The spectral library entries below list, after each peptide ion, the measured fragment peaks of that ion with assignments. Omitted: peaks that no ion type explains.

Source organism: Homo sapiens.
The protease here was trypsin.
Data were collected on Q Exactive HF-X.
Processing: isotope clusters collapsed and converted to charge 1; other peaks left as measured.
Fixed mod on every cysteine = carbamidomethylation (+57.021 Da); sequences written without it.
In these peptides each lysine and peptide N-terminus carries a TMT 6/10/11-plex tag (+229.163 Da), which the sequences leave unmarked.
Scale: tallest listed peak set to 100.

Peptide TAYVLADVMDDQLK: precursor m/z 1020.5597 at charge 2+
(101.071 : 3) [imm(Q)]
(104.053 : 2) [imm(M)]
(136.076 : 5) [imm(Y)]
(187.072 : 3) [int. AD]
(230.171 : 100) [cleaved tag]
(235.108 : 2) [int. AY]
(244.093 : 3) [int. DQ]
(286.141 : 2) [int. ADV]
(300.156 : 2) [int. LAD]
(303.224 : 8) [a1]
(331.219 : 22) [b1]
(374.261 : 7) [a2]
(376.277 : 45) [y1]
(384.245 : 2) [b2-H2O]
(402.256 : 31) [b2]
(489.361 : 12) [y2]
(537.325 : 14) [a3]
(565.320 : 47) [b3]
(600.393 : 6) [y3-NH3]
(617.420 : 20) [y3]
(636.394 : 6) [a4]
(664.389 : 32) [b4]
(732.447 : 13) [y4]
(749.477 : 2) [a5]
(777.473 : 17) [b5]
(847.473 : 3) [y5]
(848.509 : 6) [b6]
(963.539 : 9) [b7]
(978.515 : 3) [y6]
(1062.608 : 5) [b8]
(1077.583 : 8) [y7]
(1192.609 : 2) [y8]
(1263.648 : 7) [y9]
(1308.671 : 3) [b10]
(1376.732 : 8) [y10]
(1423.700 : 5) [b11]
(1475.797 : 3) [y11]
Reliability: 99%

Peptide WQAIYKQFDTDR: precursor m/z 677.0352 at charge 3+
(101.071 : 6) [imm(Q)]
(112.087 : 5) [imm(R-NH3)]
(120.081 : 19) [imm(F)]
(136.076 : 30) [imm(Y)]
(158.093 : 8) [y1-NH3]
(159.092 : 4) [imm(W)]
(175.119 : 58) [y1]
(230.171 : 100) [cleaved tag]
(273.120 : 2) [y2-NH3]
(290.147 : 2) [y2]
(388.255 : 6) [a1]
(391.194 : 30) [y3]
(416.251 : 11) [b1]
(506.221 : 2) [y4]
(516.314 : 3) [a2]
(544.310 : 16) [b2]
(615.347 : 15) [b3]
(653.290 : 3) [y5]
(728.430 : 9) [b4]
(781.348 : 2) [y6]
(1301.668 : 5) [y8]
(1854.969 : 5) [b11]
Reliability: 99%

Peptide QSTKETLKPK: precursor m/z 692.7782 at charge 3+
(230.171 : 22) [cleaved tag]
(330.235 : 2) [a1]
(358.230 : 3) [b1]
(376.277 : 3) [y1]
(473.330 : 16) [y2]
(830.589 : 2) [y3]
(943.674 : 1) [y4]
(1004.616 : 1) [a5]
(1032.613 : 3) [b5]
(1044.721 : 3) [y5]
(1133.661 : 3) [b6]
(1173.765 : 1) [y6]
(1246.745 : 2) [b7]
(1576.007 : 2) [a8]
(1604.004 : 9) [b8]
(1719.101 : 4) [y9]
(2076.326 : 100) [p]
Reliability: 99%